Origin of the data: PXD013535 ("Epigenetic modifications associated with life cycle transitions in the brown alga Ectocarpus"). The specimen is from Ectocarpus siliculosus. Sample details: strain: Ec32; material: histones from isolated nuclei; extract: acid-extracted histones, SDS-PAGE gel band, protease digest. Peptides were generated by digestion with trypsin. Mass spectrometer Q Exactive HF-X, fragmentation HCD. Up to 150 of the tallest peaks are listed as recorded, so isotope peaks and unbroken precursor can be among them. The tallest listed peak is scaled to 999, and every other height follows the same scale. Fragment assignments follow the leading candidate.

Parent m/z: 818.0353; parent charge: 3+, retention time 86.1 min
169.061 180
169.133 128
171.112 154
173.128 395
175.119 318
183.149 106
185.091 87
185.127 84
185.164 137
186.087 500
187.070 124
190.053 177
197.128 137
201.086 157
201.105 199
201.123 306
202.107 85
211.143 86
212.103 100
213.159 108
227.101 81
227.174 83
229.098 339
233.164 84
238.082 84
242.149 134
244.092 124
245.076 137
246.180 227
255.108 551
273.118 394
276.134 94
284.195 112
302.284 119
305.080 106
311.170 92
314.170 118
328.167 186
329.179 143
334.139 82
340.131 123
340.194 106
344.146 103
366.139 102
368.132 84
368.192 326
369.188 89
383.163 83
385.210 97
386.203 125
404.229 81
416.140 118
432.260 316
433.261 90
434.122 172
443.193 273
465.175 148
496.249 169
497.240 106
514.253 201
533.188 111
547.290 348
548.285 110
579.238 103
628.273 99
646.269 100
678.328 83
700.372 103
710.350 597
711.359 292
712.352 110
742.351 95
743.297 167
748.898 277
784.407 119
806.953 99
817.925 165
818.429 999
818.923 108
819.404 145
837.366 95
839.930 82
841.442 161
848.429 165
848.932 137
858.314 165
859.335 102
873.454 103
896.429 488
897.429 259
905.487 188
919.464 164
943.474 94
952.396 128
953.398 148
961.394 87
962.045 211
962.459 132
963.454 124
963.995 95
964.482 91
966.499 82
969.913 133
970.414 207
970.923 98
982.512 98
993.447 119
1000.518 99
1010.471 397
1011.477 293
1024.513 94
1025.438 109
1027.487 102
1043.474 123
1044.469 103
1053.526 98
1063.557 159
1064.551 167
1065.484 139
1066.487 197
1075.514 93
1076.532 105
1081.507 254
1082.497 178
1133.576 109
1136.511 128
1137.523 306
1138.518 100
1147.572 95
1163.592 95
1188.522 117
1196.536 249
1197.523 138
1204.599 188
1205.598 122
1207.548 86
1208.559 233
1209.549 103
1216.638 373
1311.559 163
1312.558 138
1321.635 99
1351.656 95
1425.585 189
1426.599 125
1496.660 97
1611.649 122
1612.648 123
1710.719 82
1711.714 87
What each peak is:
* 169.061 = b_2-NH3
* 186.087 = b_2
* 246.180 = y_2
* 255.108 = b_3-H2O
* 273.118 = b_3
* 311.170 = int QSI-H2O
* 328.167 = int PMV
* 329.179 = int QSI
* 368.192 = b_4-H2O
* 386.203 = b_4
* 416.140 = int DAND
* 432.260 = y_3
* 433.261 = y_3 M+1
* 443.193 = int PMVD
* 465.175 = int WYD
* 496.249 = b_5-H2O
* 497.240 = b_5-NH3
* 547.290 = y_4
* 628.273 = int PMVDAN
* 710.350 = y_5
* 711.359 = y_5 M+1
* 742.351 = b_7
* 896.429 = y_6
* 897.429 = y_6 M+1
* 961.394 = y_16-NH3²⁺
* 969.913 = y_16²⁺
* 970.414 = y_16²⁺ M+1
* 970.923 = y_16²⁺ M+2
* 993.447 = y_7-NH3
* 1010.471 = y_7
* 1011.477 = y_7 M+1
* 1025.438 = y_17-NH3²⁺
* 1027.487 = b_10
* 1081.507 = y_8
* 1196.536 = y_9
* 1311.559 = y_10
* 1312.558 = y_10 M+1
* 1710.719 = y_14
* 1711.714 = y_14 M+1
Peptide call: GQSIQPMVDANDDANWYDWVK
Conf.: 0.99
Alternatives: n/a
Mods: none | Formula: C108H154N28O36S | Monoisotopic mass: 2451.0801 Da | Backbone bonds with an ion: 15 of 20 | Source protein: Eukaryotic elongation factor-1 B gamma (EEF1Bgamma, D7G6C4) | Taxon: Ectocarpus siliculosus | Order taken from the database: G1-Q2, P6-M7, V8-A10, V20-K21